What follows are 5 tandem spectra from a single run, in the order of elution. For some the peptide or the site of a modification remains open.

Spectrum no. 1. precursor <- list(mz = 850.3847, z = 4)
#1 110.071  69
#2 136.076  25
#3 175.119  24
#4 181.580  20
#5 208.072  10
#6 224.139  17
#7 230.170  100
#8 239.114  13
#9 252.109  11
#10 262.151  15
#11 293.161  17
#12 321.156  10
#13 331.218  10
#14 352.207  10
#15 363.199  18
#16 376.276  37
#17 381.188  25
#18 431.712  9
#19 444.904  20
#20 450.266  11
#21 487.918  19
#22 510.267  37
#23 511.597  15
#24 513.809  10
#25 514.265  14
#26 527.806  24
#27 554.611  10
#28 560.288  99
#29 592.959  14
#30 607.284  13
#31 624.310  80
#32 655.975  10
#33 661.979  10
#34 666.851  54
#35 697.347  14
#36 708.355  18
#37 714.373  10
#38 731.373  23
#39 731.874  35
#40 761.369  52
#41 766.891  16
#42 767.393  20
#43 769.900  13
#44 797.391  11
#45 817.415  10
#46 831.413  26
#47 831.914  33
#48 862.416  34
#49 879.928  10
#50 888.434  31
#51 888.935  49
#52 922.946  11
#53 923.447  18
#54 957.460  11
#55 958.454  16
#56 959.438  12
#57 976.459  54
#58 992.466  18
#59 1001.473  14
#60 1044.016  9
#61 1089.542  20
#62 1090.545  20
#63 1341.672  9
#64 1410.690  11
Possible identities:
- (tmt)-TNDHK(tmt)YDEAENS(ph)S(ph)SLLNTHNFTSR, weak, 45%
- (tmt)-TNDHK(tmt)YDEAENS(ph)SS(ph)LLNTHNFTSR, very weak, 35%
- (tmt)-TNDHK(tmt)YDEAENSS(ph)S(ph)LLNTHNFTSR, very weak, 15%
Fragment matches, assuming the first:
#1 110.071  69 = Imm-H
#2 136.076  25 = Imm-Y
#3 175.119  24 = y1
#4 181.580  20 = n/a
#5 208.072  10 = n/a
#6 224.139  17 = n/a
#7 230.170  100 = cleaved tag
#8 239.114  13 = int TH
#9 252.109  11 = int HN
#10 262.151  15 = y2
#11 293.161  17 = n/a
#12 321.156  10 = n/a
#13 331.218  10 = b1
#14 352.207  10 = b5+++
#15 363.199  18 = y3
#16 376.276  37 = n/a
#17 381.188  25 = y6++
#18 431.712  9 = y7++
#19 444.904  20 = b7+++
#20 450.266  11 = n/a
#21 487.918  19 = b8+++
#22 510.267  37 = y4
#23 511.597  15 = b9+++
#24 513.809  10 = n/a
#25 514.265  14 = n/a
#26 527.806  24 = b5++
#27 554.611  10 = b10+++
#28 560.288  99 = b3
#29 592.959  14 = n/a
#30 607.284  13 = y5-NH3
#31 624.310  80 = y5
#32 655.975  10 = n/a
#33 661.979  10 = n/a
#34 666.851  54 = b7++
#35 697.347  14 = b4
#36 708.355  18 = n/a
#37 714.373  10 = n/a
#38 731.373  23 = b8++
#39 731.874  35 = b8++ M+1
#40 761.369  52 = y6
#41 766.891  16 = b9++
#42 767.393  20 = b9++ M+1
#43 769.900  13 = n/a
#44 797.391  11 = n/a
#45 817.415  10 = n/a
#46 831.413  26 = b10++
#47 831.914  33 = b10++ M+1
#48 862.416  34 = y7
#49 879.928  10 = b11-NH3++
#50 888.434  31 = b11++
#51 888.935  49 = b11++ M+1
#52 922.946  11 = b12-H3PO4++
#53 923.447  18 = b12-H3PO4++ M+1
#54 957.460  11 = n/a
#55 958.454  16 = y8-H2O
#56 959.438  12 = y8-NH3
#57 976.459  54 = y8
#58 992.466  18 = n/a
#59 1001.473  14 = n/a
#60 1044.016  9 = n/a
#61 1089.542  20 = y9
#62 1090.545  20 = y9 M+1
#63 1341.672  9 = n/a
#64 1410.690  11 = n/a

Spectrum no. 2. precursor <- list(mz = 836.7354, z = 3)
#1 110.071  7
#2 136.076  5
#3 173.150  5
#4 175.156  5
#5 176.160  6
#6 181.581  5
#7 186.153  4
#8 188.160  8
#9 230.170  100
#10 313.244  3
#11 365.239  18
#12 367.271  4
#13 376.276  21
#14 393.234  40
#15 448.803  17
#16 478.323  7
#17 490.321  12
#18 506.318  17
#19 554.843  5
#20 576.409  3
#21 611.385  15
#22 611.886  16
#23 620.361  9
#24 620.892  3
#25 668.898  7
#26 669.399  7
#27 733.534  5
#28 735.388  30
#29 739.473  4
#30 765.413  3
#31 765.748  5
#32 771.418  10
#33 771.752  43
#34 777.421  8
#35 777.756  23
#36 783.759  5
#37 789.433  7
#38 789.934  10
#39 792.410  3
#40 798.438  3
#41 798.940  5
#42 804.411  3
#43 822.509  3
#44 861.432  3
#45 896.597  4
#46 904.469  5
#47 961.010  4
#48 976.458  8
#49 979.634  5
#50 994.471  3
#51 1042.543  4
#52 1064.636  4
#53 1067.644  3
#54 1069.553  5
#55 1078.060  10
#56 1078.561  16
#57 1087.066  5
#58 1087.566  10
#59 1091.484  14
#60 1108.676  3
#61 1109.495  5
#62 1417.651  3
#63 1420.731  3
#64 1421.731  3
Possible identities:
- (tmt)-YINDGS(ph)DDLET(ph)YK(tmt)K(tmt), very strong, 99%
Calculated mass: 2507.1843 Da
Precursor mass error: +0.0 ppm
Cleavages seen: 8 of 13
Order taken from the database: S6-T11
Fragment matches:
#1 110.071  7 = n/a
#2 136.076  5 = Imm-Y
#3 173.150  5 = n/a
#4 175.156  5 = n/a
#5 176.160  6 = n/a
#6 181.581  5 = n/a
#7 186.153  4 = n/a
#8 188.160  8 = n/a
#9 230.170  100 = cleaved tag
#10 313.244  3 = n/a
#11 365.239  18 = a1
#12 367.271  4 = y2++
#13 376.276  21 = y1
#14 393.234  40 = b1
#15 448.803  17 = y3++
#16 478.323  7 = a2
#17 490.321  12 = y4-H3PO4++
#18 506.318  17 = b2
#19 554.843  5 = y5-H3PO4++
#20 576.409  3 = n/a
#21 611.385  15 = y6-H3PO4++
#22 611.886  16 = y6-H3PO4++ M+1
#23 620.361  9 = b3
#24 620.892  3 = n/a
#25 668.898  7 = y7-H3PO4++
#26 669.399  7 = y7-H3PO4++ M+1
#27 733.534  5 = y2
#28 735.388  30 = b4
#29 739.473  4 = n/a
#30 765.413  3 = n/a
#31 765.748  5 = n/a
#32 771.418  10 = n/a
#33 771.752  43 = n/a
#34 777.421  8 = n/a
#35 777.756  23 = n/a
#36 783.759  5 = n/a
#37 789.433  7 = n/a
#38 789.934  10 = n/a
#39 792.410  3 = b5
#40 798.438  3 = n/a
#41 798.940  5 = n/a
#42 804.411  3 = n/a
#43 822.509  3 = n/a
#44 861.432  3 = b6-H3PO4
#45 896.597  4 = y3
#46 904.469  5 = n/a
#47 961.010  4 = n/a
#48 976.458  8 = b7-H3PO4
#49 979.634  5 = y4-H3PO4
#50 994.471  3 = n/a
#51 1042.543  4 = n/a
#52 1064.636  4 = n/a
#53 1067.644  3 = n/a
#54 1069.553  5 = n/a
#55 1078.060  10 = n/a
#56 1078.561  16 = n/a
#57 1087.066  5 = n/a
#58 1087.566  10 = n/a
#59 1091.484  14 = b8-H3PO4
#60 1108.676  3 = y5-H3PO4
#61 1109.495  5 = n/a
#62 1417.651  3 = n/a
#63 1420.731  3 = n/a
#64 1421.731  3 = n/a

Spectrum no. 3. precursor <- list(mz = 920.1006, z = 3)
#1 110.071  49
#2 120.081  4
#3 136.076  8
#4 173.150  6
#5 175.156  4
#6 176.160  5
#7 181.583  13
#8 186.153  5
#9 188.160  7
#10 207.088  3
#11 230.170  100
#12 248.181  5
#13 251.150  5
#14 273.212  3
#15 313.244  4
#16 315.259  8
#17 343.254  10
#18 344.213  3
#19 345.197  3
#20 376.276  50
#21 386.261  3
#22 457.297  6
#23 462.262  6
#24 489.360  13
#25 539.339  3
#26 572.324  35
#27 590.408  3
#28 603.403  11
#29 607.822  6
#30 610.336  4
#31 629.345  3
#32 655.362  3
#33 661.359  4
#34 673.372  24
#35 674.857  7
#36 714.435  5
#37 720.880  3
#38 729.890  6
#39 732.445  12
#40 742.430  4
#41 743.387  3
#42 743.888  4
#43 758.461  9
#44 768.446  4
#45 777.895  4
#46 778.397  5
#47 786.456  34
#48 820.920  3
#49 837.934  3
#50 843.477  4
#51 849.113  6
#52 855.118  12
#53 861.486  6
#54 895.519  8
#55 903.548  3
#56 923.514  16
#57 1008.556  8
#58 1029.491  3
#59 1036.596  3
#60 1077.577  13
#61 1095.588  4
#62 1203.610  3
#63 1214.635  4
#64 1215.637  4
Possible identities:
- (tmt)-INDTLHIS(ph)NEHS(ph)FEENIK(tmt), very strong, 99%
Calculated mass: 2757.2818 Da
Precursor mass error: -0.7 ppm
Cleavages seen: 13 of 17
Order taken from the database: S8-S12
Fragment matches:
#1 110.071  49 = Imm-H
#2 120.081  4 = Imm-F
#3 136.076  8 = n/a
#4 173.150  6 = n/a
#5 175.156  4 = n/a
#6 176.160  5 = n/a
#7 181.583  13 = n/a
#8 186.153  5 = n/a
#9 188.160  7 = n/a
#10 207.088  3 = n/a
#11 230.170  100 = cleaved tag
#12 248.181  5 = n/a
#13 251.150  5 = int LH
#14 273.212  3 = n/a
#15 313.244  4 = n/a
#16 315.259  8 = a1
#17 343.254  10 = b1
#18 344.213  3 = n/a
#19 345.197  3 = n/a
#20 376.276  50 = y1
#21 386.261  3 = n/a
#22 457.297  6 = b2
#23 462.262  6 = b6++
#24 489.360  13 = y2
#25 539.339  3 = n/a
#26 572.324  35 = b3
#27 590.408  3 = n/a
#28 603.403  11 = y3
#29 607.822  6 = y8-H3PO4++
#30 610.336  4 = b9-H3PO4++
#31 629.345  3 = n/a
#32 655.362  3 = b4-H2O
#33 661.359  4 = n/a
#34 673.372  24 = b4
#35 674.857  7 = b10-H3PO4++
#36 714.435  5 = y4-H2O
#37 720.880  3 = n/a
#38 729.890  6 = n/a
#39 732.445  12 = y4
#40 742.430  4 = n/a
#41 743.387  3 = b11-H3PO4++
#42 743.888  4 = b11-H3PO4++ M+1
#43 758.461  9 = a5
#44 768.446  4 = b5-H2O
#45 777.895  4 = n/a
#46 778.397  5 = n/a
#47 786.456  34 = b5
#48 820.920  3 = n/a
#49 837.934  3 = n/a
#50 843.477  4 = y5-H2O
#51 849.113  6 = n/a
#52 855.118  12 = n/a
#53 861.486  6 = y5
#54 895.519  8 = a6
#55 903.548  3 = n/a
#56 923.514  16 = b6
#57 1008.556  8 = y6
#58 1029.491  3 = n/a
#59 1036.596  3 = b7
#60 1077.577  13 = y7-H3PO4
#61 1095.588  4 = n/a
#62 1203.610  3 = n/a
#63 1214.635  4 = y8-H3PO4
#64 1215.637  4 = y8-H3PO4 M+1

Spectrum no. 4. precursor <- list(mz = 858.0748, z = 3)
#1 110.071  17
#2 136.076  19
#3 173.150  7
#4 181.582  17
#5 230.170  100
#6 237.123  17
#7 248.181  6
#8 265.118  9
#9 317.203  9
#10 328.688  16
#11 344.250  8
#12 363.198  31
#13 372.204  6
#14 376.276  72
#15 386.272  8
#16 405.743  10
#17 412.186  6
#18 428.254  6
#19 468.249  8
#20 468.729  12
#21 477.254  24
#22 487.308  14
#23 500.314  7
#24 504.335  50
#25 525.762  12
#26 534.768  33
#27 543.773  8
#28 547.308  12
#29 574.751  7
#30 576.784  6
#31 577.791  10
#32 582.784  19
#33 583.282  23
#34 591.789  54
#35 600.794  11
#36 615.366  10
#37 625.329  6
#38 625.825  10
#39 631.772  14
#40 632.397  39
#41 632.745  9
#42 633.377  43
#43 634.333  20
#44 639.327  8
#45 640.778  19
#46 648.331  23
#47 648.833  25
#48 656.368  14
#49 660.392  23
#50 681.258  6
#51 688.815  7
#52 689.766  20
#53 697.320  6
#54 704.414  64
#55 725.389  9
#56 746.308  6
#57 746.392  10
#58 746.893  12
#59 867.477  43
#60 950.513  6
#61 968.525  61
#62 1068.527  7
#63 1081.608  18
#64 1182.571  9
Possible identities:
- (tmt)-RNSS(ph)S(ph)LDDNLITYAEQK(tmt), moderate, 80%
- (tmt)-RNS(ph)SS(ph)LDDNLITYAEQK(tmt), very weak, 20%
Fragment matches, assuming the first:
#1 110.071  17 = n/a
#2 136.076  19 = Imm-Y
#3 173.150  7 = n/a
#4 181.582  17 = n/a
#5 230.170  100 = cleaved tag
#6 237.123  17 = int TY-CO
#7 248.181  6 = n/a
#8 265.118  9 = int TY
#9 317.203  9 = n/a
#10 328.688  16 = b4-H3PO4++
#11 344.250  8 = n/a
#12 363.198  31 = n/a
#13 372.204  6 = n/a
#14 376.276  72 = y1
#15 386.272  8 = b1
#16 405.743  10 = n/a
#17 412.186  6 = b5-H3PO4++
#18 428.254  6 = n/a
#19 468.249  8 = n/a
#20 468.729  12 = b6-H3PO4++
#21 477.254  24 = n/a
#22 487.308  14 = y2-NH3
#23 500.314  7 = b2
#24 504.335  50 = y2
#25 525.762  12 = n/a
#26 534.768  33 = n/a
#27 543.773  8 = n/a
#28 547.308  12 = n/a
#29 574.751  7 = n/a
#30 576.784  6 = n/a
#31 577.791  10 = n/a
#32 582.784  19 = n/a
#33 583.282  23 = n/a
#34 591.789  54 = n/a
#35 600.794  11 = n/a
#36 615.366  10 = y3-H2O
#37 625.329  6 = n/a
#38 625.825  10 = n/a
#39 631.772  14 = n/a
#40 632.397  39 = n/a
#41 632.745  9 = b8++
#42 633.377  43 = y3
#43 634.333  20 = n/a
#44 639.327  8 = n/a
#45 640.778  19 = b9-H3PO4++
#46 648.331  23 = n/a
#47 648.833  25 = n/a
#48 656.368  14 = b4-H3PO4
#49 660.392  23 = n/a
#50 681.258  6 = b9-NH3++
#51 688.815  7 = n/a
#52 689.766  20 = b9++
#53 697.320  6 = b10-H3PO4++
#54 704.414  64 = y4
#55 725.389  9 = n/a
#56 746.308  6 = b10++
#57 746.392  10 = n/a
#58 746.893  12 = n/a
#59 867.477  43 = y5
#60 950.513  6 = y6-H2O
#61 968.525  61 = y6
#62 1068.527  7 = n/a
#63 1081.608  18 = y7
#64 1182.571  9 = n/a

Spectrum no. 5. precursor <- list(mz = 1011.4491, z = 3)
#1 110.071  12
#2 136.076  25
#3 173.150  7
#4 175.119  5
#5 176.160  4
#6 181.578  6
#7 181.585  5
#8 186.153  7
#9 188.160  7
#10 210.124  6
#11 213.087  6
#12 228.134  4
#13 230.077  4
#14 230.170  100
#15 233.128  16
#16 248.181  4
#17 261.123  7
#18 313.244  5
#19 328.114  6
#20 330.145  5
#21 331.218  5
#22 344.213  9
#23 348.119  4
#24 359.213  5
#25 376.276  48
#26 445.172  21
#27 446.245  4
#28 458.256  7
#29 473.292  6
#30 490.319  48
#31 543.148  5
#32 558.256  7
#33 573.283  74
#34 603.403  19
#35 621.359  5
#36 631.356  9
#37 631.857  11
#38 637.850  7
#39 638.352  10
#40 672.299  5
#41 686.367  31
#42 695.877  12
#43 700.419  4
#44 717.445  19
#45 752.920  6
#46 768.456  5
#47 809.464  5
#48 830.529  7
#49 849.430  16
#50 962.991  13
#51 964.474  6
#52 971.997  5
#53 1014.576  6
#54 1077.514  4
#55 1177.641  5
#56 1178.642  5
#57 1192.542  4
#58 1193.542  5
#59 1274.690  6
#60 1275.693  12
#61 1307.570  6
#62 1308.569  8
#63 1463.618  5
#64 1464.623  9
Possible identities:
- (tmt)-NNDIYNNDDS(ph)SVPYS(ph)DLNINK(tmt), weak, 50%
- (tmt)-NNDIYNNDDSS(ph)VPYS(ph)DLNINK(tmt), weak, 50%
Fragment matches, assuming the first:
#1 110.071  12 = n/a
#2 136.076  25 = Imm-Y
#3 173.150  7 = n/a
#4 175.119  5 = n/a
#5 176.160  4 = n/a
#6 181.578  6 = n/a
#7 181.585  5 = n/a
#8 186.153  7 = n/a
#9 188.160  7 = n/a
#10 210.124  6 = n/a
#11 213.087  6 = n/a
#12 228.134  4 = int LN
#13 230.077  4 = int ND
#14 230.170  100 = cleaved tag
#15 233.128  16 = int PY-CO
#16 248.181  4 = n/a
#17 261.123  7 = int PY
#18 313.244  5 = n/a
#19 328.114  6 = n/a
#20 330.145  5 = n/a
#21 331.218  5 = n/a
#22 344.213  9 = b1
#23 348.119  4 = n/a
#24 359.213  5 = n/a
#25 376.276  48 = y1
#26 445.172  21 = n/a
#27 446.245  4 = n/a
#28 458.256  7 = b2
#29 473.292  6 = y2-NH3
#30 490.319  48 = y2
#31 543.148  5 = int PYS(ph)D
#32 558.256  7 = n/a
#33 573.283  74 = b3
#34 603.403  19 = y3
#35 621.359  5 = n/a
#36 631.356  9 = n/a
#37 631.857  11 = n/a
#38 637.850  7 = y9-H3PO4++
#39 638.352  10 = n/a
#40 672.299  5 = n/a
#41 686.367  31 = b4
#42 695.877  12 = n/a
#43 700.419  4 = y4-NH3
#44 717.445  19 = y4
#45 752.920  6 = n/a
#46 768.456  5 = n/a
#47 809.464  5 = n/a
#48 830.529  7 = y5
#49 849.430  16 = b5
#50 962.991  13 = n/a
#51 964.474  6 = n/a
#52 971.997  5 = n/a
#53 1014.576  6 = y7-H3PO4
#54 1077.514  4 = b7
#55 1177.641  5 = y8-H3PO4
#56 1178.642  5 = y8-H3PO4 M+1
#57 1192.542  4 = b8
#58 1193.542  5 = b8 M+1
#59 1274.690  6 = y9-H3PO4
#60 1275.693  12 = n/a
#61 1307.570  6 = b9
#62 1308.569  8 = b9 M+1
#63 1463.618  5 = b11-H3PO4
#64 1464.623  9 = n/a

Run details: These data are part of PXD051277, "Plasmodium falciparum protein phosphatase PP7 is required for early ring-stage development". The analysed material came from Plasmodium falciparum 3D7. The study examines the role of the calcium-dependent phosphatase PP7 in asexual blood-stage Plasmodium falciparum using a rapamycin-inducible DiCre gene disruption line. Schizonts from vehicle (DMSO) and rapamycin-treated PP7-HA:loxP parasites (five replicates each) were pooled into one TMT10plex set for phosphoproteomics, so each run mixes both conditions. The sample: strain: 3D7 DiCre PP7-HA:loxP; material: schizonts (saponin-lysed parasite pellet); medium: RPMI 1640 with Albumax II in human erythrocytes; extract: SMOAC phosphopeptide enrichment, basic reversed-phase fractionation; tmt channels: vehicle (DMSO) vs rapamycin-induced PP7 disruption, 5 each; fraction: fraction 4. The proteins were cleaved with trypsin. Fragment spectra were generated by HCD and measured on Orbitrap Eclipse.